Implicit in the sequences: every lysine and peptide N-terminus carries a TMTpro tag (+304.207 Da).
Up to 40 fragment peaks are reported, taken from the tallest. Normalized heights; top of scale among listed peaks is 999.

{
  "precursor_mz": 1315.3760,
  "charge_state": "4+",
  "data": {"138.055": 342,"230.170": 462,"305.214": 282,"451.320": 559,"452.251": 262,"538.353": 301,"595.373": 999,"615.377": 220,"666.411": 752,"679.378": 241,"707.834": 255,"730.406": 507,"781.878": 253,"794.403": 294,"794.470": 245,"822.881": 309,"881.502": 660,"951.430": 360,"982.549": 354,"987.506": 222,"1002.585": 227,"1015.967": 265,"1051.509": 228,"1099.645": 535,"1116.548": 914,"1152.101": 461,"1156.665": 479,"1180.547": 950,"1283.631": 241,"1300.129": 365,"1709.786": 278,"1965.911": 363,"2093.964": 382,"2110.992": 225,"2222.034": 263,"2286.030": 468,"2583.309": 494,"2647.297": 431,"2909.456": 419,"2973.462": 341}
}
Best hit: M[Oxidation]QVDQEEPHTEEQQQQPQTPAENKAESEEM[Oxidation]ETSQAGSK - probable, 90%
Chemical formula: C197[13C]21H348N54[15N]6O85S2; Mass error: +0.5 ppm; Matched intensity: 76%; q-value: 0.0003; Protein: Heat shock 70 kDa protein 4 (Hspa4, Q61316); Taxon: Mus musculus; Measured neutral mass: 5257.475 Da
Peak labels:
305.214,cleaved tag
451.320,y1
452.251,b1
538.353,y2
595.373,y3
615.377,b3-CH4SO
666.411,y4
679.378,b3
707.834,b9++
730.406,b4-CH4SO
794.403,b4
794.470,y5
822.881,b11++
881.502,y6
951.430,b13++
982.549,y7
987.506,b6-CH4SO
1051.509,b6
1116.548,b7-CH4SO
1180.547,b7
1709.786,b12-CH4SO
1965.911,b14-CH4SO
2093.964,b15-CH4SO
2222.034,b16-CH4SO
2286.030,b16
2583.309,y19-CH4SO
2647.297,y19
2909.456,y22-CH4SO
2973.462,y22

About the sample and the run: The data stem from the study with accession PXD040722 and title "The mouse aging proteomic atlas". Organism: Mus musculus. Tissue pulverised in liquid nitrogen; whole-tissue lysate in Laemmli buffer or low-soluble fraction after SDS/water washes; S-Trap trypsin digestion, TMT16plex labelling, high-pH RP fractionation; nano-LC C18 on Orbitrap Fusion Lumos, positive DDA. Recorded for this sample: strain: C57BL/6J; genotype: wild type; mixed in run: ages 6, 15, 24 and 30 months. enzyme=trypsin. What were the spectra measured on? Orbitrap Fusion Lumos.